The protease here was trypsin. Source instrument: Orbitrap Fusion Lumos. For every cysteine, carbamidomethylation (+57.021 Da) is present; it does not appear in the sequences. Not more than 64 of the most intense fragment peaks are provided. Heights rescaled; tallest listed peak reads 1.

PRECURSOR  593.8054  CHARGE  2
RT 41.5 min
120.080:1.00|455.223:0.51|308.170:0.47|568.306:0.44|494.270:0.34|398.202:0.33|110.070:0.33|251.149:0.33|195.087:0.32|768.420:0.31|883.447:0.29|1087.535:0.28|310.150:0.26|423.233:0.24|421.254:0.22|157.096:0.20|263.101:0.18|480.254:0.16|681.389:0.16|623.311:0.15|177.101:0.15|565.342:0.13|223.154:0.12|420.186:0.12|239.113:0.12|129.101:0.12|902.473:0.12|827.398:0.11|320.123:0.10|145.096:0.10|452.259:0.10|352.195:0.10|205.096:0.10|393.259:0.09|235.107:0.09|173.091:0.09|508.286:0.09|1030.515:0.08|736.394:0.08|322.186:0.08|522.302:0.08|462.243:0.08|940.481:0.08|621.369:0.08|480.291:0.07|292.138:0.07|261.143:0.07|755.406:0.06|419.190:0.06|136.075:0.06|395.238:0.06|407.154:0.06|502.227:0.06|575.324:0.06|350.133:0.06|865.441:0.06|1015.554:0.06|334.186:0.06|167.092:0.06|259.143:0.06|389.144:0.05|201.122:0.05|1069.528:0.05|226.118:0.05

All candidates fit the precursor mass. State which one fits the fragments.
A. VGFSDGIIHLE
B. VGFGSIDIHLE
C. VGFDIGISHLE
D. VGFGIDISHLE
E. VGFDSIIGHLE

Answer: E
Number of matched b and y ions: 7 for A, 6 for B, 8 for C, 6 for D and 11 for E.

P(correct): 0.99
Interpreted peaks: 110.07 is imm. H, 120.08 is imm. F, 129.10 is a2, 157.10 is b2, 167.09 is int. GH-CO, 177.10 is int. GF-CO, 195.09 is int. GH, 201.12 is int. SI, 205.10 is int. GF, 223.15 is int. HL-CO, 235.11 is int. FD-CO, 251.15 is int. HL, 261.14 is y2, 263.10 is int. FD, 308.17 is int. IGH, 320.12 is int. GFD, 350.13 is int. FDS, 398.20 is y3, 407.15 is int. GFDS, 419.19 is b4, 421.25 is int. IIGH, 455.22 is y4, 568.31 is y5, 681.39 is y6, 768.42 is y7, 865.44 is y8-H2O, 883.45 is y8, 1030.52 is y9, 1069.53 is y10-H2O, 1087.54 is y10